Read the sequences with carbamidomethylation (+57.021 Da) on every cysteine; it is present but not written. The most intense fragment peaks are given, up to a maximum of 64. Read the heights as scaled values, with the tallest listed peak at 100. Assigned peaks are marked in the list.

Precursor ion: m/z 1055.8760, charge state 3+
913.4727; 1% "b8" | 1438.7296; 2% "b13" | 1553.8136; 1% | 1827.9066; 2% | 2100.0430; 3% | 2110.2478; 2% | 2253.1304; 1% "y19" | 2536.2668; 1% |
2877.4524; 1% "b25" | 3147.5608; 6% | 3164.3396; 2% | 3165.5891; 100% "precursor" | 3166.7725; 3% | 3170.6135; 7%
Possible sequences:
- VVTLDTHFSPVNQLYNIVELEDVNHNR, 60%
Observed mass: 3164.606 Da

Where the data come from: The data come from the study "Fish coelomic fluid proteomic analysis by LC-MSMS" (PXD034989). Peptides were produced with trypsin as the protease. Acquisition was done on timsTOF Pro.